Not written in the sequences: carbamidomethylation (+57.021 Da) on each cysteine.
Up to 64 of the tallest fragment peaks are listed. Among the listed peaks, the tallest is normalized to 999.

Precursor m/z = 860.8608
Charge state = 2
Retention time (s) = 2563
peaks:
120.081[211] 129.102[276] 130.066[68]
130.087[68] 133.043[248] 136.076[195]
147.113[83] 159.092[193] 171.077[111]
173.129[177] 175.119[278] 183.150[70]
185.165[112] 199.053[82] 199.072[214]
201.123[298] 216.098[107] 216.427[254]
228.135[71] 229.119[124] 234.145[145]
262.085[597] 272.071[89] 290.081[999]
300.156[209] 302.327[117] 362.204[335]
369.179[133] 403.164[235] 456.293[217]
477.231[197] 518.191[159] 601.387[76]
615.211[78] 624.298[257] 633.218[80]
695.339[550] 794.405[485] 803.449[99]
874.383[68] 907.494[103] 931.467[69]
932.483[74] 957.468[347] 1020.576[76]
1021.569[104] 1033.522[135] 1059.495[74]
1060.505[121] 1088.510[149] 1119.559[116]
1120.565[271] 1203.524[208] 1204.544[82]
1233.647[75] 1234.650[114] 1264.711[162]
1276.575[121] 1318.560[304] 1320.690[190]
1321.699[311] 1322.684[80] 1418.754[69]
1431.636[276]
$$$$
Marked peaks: 147.11 [y(1)+], 234.15 [y(2)+], 362.20 [y(4)+], 477.23 [y(5)+], 624.30 [y(6)+], 695.34 [y(7)+], 794.41 [y(8)+], 957.47 [y(9)+], 1088.51 [y(10)+], 1318.56 [y(12)+], 1431.64 [y(13)+], 290.08 [b(2)+], 403.16 [b(3)+], 518.19 [b(4)+], 633.22 [b(5)+], 129.10 [y(1)-H2O+], 130.09 [y(1)-NH3+], 272.07 [b(2)-H2O+], 615.21 [b(5)-H2O+], 133.04 [a(1)+], 262.09 [a(2)+], 201.12 [internal LD-CO], 216.10 [internal GAS], 229.12 [internal LD], 120.08 [imm. F], 136.08 [imm. Y]
Suggested sequence: CELDDMYVAFDGASK (confidence 99%)
Chemical formula: C73H109N17O27S2; Theoretical neutral mass: 1719.7120 Da; Error: -2.9 ppm; Intensity explained: 57%; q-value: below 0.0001

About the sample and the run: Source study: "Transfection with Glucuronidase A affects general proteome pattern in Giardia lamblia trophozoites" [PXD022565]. Biological source: Giardia duodenalis assemblage B. Sample details: strain: WBC6; material: trophozoites; genotype: wild type (untransfected); medium: modified TYI-S-33. The peptides come from proteins digested with trypsin. The fragmentation method was HCD, and the measurements were made on Q Exactive HF.